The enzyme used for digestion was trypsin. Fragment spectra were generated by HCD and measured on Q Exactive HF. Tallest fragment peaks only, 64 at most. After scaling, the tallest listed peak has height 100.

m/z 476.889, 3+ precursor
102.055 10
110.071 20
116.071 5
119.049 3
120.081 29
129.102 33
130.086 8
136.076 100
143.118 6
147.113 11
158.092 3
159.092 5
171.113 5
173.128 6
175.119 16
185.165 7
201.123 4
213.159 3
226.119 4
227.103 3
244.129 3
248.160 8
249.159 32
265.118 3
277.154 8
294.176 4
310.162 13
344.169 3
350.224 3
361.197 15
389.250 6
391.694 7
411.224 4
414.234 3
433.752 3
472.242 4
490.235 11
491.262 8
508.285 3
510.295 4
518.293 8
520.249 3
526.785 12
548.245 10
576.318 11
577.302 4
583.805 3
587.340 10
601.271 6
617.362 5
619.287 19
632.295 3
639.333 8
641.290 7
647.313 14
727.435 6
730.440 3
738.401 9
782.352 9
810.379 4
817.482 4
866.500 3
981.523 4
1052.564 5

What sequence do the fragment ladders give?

For the precursor at m/z 476.889 in charge state 3+, the neutral mass is 1427.645 Da.

y series, read from the C-terminus, starting from water plus a proton (19.018):
y1 175.119: +156.101 = R
y2 361.197: +186.078 = W
y3 490.235: +129.038 = E
y4 619.287: +129.052 = E
y5 782.352: +163.065 = Y
Interval from the last y ion to the full peptide (MH+): 646.30 = unidentified residues

Reading from the N-terminal end, the b series starts at a proton (1.007):
b(n) 548.245: +547.238 = unidentified residues
b(n) 647.313: +99.068 = V
b(n) 810.379: +163.066 = Y

Sequence with mass gaps: <gap 547.238>VYEEWR.

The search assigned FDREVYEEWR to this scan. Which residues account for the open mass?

The gap of 547.238 is FDRE, calculated 547.239.
The peptide's calculated mass is 1427.647 Da.

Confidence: 99%
Labelled peaks: Imm-E = 102.055 | Imm-F = 120.081 | Imm-Y = 136.076 | y1-NH3 = 158.092 | Imm-W = 159.092 | y1 = 175.119 | y2-NH3 = 344.169 | y2 = 361.197 | y3 = 490.235 | a4 = 520.249 | b4 = 548.245 | y4-H2O = 601.271 | y4 = 619.287 | y9-H2O^2 = 632.295 | y9^2 = 641.290 | b5 = 647.313 | y5 = 782.352 | b6 = 810.379
Apparently also in the isolation window: KHLELNPDHSIVETLR, charge 4, m/z 476.01; its peaks: y3 = 389.250 | b4 = 508.285 | y4 = 518.293 | y5 = 617.362 | y6 = 730.440